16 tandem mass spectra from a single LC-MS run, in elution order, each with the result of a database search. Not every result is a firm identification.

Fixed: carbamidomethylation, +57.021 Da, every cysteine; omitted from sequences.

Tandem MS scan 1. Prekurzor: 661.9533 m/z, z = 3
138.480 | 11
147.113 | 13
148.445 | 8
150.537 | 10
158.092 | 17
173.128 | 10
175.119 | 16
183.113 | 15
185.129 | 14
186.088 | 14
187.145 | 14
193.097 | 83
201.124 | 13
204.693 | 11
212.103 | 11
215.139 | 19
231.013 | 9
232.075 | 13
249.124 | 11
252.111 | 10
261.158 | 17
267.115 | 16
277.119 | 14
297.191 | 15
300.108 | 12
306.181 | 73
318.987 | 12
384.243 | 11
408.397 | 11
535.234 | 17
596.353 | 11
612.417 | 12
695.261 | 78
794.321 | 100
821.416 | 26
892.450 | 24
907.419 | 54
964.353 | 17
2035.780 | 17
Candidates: {"NAEDFEEEIIVCECAR": "fairly high"}
Interpreted peaks: 158.092 a2; 175.119 y1; 186.088 b2; 535.234 y4; 695.261 y5; 794.321 y6; 907.419 y7; 964.353 b8

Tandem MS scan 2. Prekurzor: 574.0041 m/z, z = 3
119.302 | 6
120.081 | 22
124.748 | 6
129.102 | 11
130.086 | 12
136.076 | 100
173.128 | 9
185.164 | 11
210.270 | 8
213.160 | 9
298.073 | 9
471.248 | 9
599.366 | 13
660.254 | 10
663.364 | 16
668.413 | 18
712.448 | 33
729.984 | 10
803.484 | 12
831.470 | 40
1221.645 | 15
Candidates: {"SRPLLTYILNM(ox)VRK": "low"}
Interpreted peaks: 129.102 y1-H2O; 130.086 y1-NH3; 136.076 imm. Y; 599.366 y5-CH4SO; 663.364 y5; 668.413 b6; 712.448 y6-CH4SO; 803.484 a7; 831.470 b7

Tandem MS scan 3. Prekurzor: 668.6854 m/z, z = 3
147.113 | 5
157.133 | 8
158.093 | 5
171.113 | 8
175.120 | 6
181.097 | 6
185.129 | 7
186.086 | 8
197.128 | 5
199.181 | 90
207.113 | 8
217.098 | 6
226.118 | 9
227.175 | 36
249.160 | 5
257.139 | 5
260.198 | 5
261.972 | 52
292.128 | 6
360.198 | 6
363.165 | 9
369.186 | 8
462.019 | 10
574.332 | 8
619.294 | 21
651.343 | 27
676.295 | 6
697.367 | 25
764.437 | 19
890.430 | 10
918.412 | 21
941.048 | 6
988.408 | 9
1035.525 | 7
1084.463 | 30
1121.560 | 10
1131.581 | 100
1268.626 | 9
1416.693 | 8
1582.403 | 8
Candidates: {"ILAYQFHPESIMTLQGR": "fairly high"}
Taxon: Helicobacter pylori
Interpreted peaks: 157.133 int LA-CO; 158.093 y1-NH3; 175.120 y1; 185.129 int LA; 186.086 int QG; 199.181 a2; 227.175 b2; 292.128 int YQ; 360.198 y3; 363.165 int AYQ; 574.332 y5; 1131.581 y10; 1268.626 y11

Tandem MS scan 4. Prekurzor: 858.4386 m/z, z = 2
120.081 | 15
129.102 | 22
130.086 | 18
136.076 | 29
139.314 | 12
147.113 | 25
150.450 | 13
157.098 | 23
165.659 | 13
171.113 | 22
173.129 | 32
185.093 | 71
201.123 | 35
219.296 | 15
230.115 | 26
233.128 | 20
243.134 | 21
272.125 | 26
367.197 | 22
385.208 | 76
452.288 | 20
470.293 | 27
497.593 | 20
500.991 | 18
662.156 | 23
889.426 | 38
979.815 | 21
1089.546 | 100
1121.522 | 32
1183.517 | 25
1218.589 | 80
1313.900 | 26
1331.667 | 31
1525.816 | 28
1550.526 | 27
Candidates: {"LGVDIESLEEDGAQIK": "fairly high"}
Interpreted peaks: 129.102 y1-H2O; 130.086 y1-NH3; 147.113 y1; 171.113 b2; 272.125 int GVD; 367.197 b4-H2O; 385.208 b4; 889.426 y8; 1089.546 y10; 1218.589 y11; 1331.667 y12

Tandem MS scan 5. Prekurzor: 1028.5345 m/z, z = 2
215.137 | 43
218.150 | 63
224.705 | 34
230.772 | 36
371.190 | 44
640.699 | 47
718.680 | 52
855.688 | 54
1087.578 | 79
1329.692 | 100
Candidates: {"EIQNEIELALIRGDEDAK": "low"}
Interpreted peaks: 215.137 a2; 218.150 y2; 371.190 b3; 1087.578 y10; 1329.692 y12

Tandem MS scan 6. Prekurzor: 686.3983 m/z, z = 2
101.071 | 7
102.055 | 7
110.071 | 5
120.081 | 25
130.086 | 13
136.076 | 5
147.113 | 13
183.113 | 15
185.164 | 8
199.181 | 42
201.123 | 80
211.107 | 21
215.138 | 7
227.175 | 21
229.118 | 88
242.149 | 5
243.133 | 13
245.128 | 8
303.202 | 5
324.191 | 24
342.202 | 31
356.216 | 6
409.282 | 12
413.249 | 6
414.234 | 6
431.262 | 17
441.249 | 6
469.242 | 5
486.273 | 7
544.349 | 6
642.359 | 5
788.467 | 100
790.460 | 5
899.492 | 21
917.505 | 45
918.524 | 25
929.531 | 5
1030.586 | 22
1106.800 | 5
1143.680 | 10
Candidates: {"EVLIEPFIQGVK": "high"}
Taxon: Helicobacter pylori
Interpreted peaks: 101.071 imm. Q; 102.055 a1; 120.081 imm. F; 130.086 y1-NH3; 147.113 y1; 199.181 int LI-CO; 201.123 a2; 211.107 b2-H2O; 215.138 int IE-CO; 227.175 int LI; 229.118 b2; 242.149 int IQ; 243.133 int IE; 245.128 int PF; 303.202 y3; 324.191 b3-H2O; 342.202 b3; 356.216 int LIE; 413.249 y4-H2O; 414.234 y4-NH3; 431.262 y4; 486.273 int PFIQ; 544.349 y5; 642.359 int PFIQGV; 788.467 y7; 899.492 y8-H2O; 917.505 y8; 918.524 y8 13C; 1030.586 y9; 1143.680 y10

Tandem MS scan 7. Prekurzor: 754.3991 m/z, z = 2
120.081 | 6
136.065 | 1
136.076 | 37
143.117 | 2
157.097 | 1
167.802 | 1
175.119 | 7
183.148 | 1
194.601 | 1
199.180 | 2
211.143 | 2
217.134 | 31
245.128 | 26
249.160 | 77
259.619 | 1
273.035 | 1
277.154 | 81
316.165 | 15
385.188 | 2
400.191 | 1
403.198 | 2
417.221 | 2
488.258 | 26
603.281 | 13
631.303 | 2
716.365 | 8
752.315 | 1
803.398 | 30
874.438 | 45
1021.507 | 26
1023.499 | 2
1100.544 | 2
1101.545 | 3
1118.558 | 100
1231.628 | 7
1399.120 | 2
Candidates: {"YLIPFASLDANQR": "high"}
Taxon: Helicobacter pylori
Interpreted peaks: 120.081 imm. F; 136.076 imm. Y; 175.119 y1; 183.148 int IP-CO; 211.143 int IP; 217.134 int PF-CO; 245.128 int PF; 249.160 a2; 277.154 b2; 316.165 int PFA; 400.191 y3-NH3; 403.198 int PFAS; 417.221 y3; 488.258 y4; 603.281 y5; 631.303 int PFASLD; 716.365 y6; 803.398 y7; 874.438 y8; 1021.507 y9; 1100.544 y10-H2O; 1101.545 y10-H2O 13C; 1118.558 y10

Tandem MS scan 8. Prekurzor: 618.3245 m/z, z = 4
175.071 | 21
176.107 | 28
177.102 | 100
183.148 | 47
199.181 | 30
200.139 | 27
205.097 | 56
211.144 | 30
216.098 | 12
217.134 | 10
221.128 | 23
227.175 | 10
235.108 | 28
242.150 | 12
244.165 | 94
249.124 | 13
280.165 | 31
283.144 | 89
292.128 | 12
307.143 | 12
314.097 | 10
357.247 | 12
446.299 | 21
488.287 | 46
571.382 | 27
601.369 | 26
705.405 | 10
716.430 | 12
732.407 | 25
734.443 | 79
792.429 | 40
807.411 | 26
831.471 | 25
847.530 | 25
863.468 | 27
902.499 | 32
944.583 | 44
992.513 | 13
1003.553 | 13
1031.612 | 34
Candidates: {"FTSDGVNIAGTPPPRPFDIPPFK": "low"}
Interpreted peaks: 221.128 a2; 249.124 b2; 488.287 y4; 601.369 y5; 863.468 y7

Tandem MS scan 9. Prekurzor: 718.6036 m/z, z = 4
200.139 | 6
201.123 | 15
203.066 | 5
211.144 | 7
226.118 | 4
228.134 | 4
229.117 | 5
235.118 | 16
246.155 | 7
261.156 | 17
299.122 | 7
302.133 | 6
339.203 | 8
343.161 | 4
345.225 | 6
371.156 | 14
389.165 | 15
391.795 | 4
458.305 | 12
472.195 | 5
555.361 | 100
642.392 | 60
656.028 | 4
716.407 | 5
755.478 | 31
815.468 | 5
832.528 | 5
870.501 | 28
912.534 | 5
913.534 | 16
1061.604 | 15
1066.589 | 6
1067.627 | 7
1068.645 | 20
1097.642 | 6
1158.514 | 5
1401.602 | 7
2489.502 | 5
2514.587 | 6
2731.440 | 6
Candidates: {"SVSDVGEFCQTHANLENLDLSPLVAR": "fairly high"}
Interpreted peaks: 200.139 int NL-CO; 201.123 int LS; 203.066 int SD; 211.144 int PL; 228.134 int NL; 229.117 int LD; 246.155 y2; 302.133 int VSD; 343.161 int NLD; 345.225 y3; 371.156 b4-H2O; 389.165 b4; 458.305 y4; 555.361 y5; 642.392 y6; 755.478 y7; 870.501 y8; 1097.642 y10

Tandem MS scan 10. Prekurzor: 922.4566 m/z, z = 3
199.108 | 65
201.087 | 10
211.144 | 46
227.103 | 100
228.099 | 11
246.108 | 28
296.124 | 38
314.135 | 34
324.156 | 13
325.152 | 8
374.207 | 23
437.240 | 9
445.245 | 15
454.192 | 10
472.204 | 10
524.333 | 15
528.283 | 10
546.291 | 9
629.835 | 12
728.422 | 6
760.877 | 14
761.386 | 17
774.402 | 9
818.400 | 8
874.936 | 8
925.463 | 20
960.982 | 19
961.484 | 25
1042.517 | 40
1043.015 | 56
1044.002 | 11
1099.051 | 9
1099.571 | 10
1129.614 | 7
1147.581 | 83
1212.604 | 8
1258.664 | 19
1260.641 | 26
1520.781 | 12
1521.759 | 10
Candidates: {"SASPEPIYATIDFDEANQAGFPLRR": "fairly high"}
Taxon: Helicobacter pylori
Interpreted peaks: 199.108 int PE-CO; 201.087 int EA; 211.144 int PI; 227.103 int PE; 228.099 b3-H2O; 246.108 b3; 296.124 int SPE-H2O; 314.135 int SPE; 324.156 int PEP; 325.152 b4-H2O; 374.207 int PIY; 437.240 int PEPI; 445.245 int PIYA; 454.192 b5-H2O; 472.204 b5; 524.333 y4-NH3; 546.291 int PIYAT; 629.835 y11^2; 728.422 y6-NH3; 760.877 y13^2; 761.386 y13^2 13C; 818.400 y14^2; 874.936 y15^2; 925.463 y16^2; 960.982 y17^2; 961.484 y17^2 13C; 1042.517 y18^2; 1043.015 y18^2 13C; 1099.051 y19^2; 1099.571 y19^2 13C; 1129.614 y10; 1147.581 y20^2; 1258.664 y11; 1260.641 y22^2; 1520.781 y13

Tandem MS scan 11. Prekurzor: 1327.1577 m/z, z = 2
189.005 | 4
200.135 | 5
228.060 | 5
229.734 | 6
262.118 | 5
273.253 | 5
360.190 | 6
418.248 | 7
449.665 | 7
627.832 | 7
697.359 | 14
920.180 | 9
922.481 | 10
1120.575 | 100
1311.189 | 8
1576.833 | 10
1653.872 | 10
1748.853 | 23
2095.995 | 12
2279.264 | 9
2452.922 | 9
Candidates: {"GGFIALSQMGDANASIPTPQPVYYR": "fairly high"}
Taxon: Helicobacter pylori
Interpreted peaks: 262.118 b3; 360.190 int PVY; 697.359 y5; 922.481 y7; 1120.575 y9; 1576.833 y14; 1748.853 y16

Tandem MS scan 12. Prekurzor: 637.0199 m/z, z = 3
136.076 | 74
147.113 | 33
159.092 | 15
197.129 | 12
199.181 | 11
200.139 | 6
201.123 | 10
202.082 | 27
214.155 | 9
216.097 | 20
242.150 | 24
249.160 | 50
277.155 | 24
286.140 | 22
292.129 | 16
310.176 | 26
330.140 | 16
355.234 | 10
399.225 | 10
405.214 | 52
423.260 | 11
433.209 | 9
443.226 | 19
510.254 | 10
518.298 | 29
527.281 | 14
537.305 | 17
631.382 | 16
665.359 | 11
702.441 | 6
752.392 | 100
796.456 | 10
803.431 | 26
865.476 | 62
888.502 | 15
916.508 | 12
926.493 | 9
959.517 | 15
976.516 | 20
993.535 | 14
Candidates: {"LYQLLGDLQISQNLYK": "high"}
Taxon: Helicobacter pylori
Interpreted peaks: 136.076 imm. Y; 147.113 y1; 201.123 int IS; 214.155 int QL-CO; 216.097 int SQ; 242.150 int QL; 249.160 a2; 277.155 b2; 286.140 int LGD; 292.129 int YQ; 310.176 y2; 330.140 int SQN; 355.234 int QLL; 399.225 int LLGD; 405.214 b3; 423.260 y3; 443.226 int ISQN; 518.298 b4; 537.305 y4; 631.382 b5; 665.359 y5; 752.392 y6; 803.431 b7; 865.476 y7; 916.508 b8; 976.516 y8-NH3; 993.535 y8

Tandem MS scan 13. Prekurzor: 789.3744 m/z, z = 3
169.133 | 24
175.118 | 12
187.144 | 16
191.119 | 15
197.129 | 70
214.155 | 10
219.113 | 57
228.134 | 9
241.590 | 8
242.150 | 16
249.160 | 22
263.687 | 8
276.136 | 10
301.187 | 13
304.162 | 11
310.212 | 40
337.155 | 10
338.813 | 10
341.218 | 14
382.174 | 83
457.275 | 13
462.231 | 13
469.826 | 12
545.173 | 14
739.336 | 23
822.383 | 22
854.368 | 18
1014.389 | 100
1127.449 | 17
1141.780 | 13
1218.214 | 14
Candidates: {"FAYIPVIFNSSICDNYSAER": "fairly high"}
Taxon: Helicobacter pylori
Interpreted peaks: 169.133 int PV-CO; 175.118 y1; 191.119 a2; 197.129 int PV; 219.113 b2; 304.162 y2; 310.212 int IPV; 382.174 b3; 457.275 int PVIF; 462.231 y4; 739.336 y6; 854.368 y7; 1014.389 y8

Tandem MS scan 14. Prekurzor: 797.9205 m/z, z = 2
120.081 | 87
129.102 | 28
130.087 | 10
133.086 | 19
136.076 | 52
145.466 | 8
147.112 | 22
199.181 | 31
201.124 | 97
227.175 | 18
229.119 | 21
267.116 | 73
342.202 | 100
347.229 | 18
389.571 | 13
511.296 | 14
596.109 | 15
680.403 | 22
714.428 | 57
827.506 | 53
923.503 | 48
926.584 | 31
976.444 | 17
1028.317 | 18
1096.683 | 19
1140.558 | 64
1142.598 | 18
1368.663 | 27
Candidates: {"LLDIGCGWGYLSIK": "high"}
Interpreted peaks: 129.102 y1-H2O; 130.087 y1-NH3; 136.076 imm. Y; 147.112 y1; 199.181 a2; 201.124 int LS; 227.175 b2; 229.119 int LD; 342.202 b3; 347.229 y3; 680.403 y6; 923.503 y8; 1140.558 y10; 1368.663 y12

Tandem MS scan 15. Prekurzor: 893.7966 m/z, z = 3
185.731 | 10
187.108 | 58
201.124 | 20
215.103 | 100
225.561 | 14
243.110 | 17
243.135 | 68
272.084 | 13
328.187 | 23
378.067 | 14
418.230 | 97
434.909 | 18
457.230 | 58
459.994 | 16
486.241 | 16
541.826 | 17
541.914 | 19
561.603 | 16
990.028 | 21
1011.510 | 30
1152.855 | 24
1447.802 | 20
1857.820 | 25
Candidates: {"DVLEVSQLSFNSILSSKDDLAPSSK": "low"}
Interpreted peaks: 187.108 a2; 201.124 int LS; 215.103 b2; 243.135 int LE; 328.187 b3; 418.230 y4; 457.230 b4

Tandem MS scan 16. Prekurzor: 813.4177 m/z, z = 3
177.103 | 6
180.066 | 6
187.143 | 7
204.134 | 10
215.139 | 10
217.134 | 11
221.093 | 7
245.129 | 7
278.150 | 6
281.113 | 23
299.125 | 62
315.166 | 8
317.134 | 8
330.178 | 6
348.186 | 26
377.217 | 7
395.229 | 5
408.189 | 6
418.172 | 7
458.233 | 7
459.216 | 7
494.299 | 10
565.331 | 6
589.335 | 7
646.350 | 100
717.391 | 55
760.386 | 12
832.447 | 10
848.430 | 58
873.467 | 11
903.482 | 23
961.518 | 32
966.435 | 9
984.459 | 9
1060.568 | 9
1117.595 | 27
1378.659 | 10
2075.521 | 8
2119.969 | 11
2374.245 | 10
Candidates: {"GSSGFTFAQTPPTVVLMAGLQGSGK": "fairly high"}
Taxon: Helicobacter pylori
Interpreted peaks: 204.134 y2; 217.134 int LM-CO; 245.129 int LM; 315.166 y7-NH3^2; 330.178 y4-H2O; 348.186 y4; 395.229 int PPTV; 418.172 b5-H2O; 458.233 y5-H2O; 459.216 y5-NH3; 494.299 int PPTVV; 589.335 y6; 646.350 y7; 717.391 y8; 848.430 y9; 961.518 y10; 966.435 b10-H2O; 984.459 b10; 1060.568 y11; 1378.659 b14

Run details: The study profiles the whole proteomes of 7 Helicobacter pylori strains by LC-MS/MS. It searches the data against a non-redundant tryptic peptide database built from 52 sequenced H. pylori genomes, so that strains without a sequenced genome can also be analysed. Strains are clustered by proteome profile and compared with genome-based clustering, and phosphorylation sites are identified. The digesting enzyme was trypsin.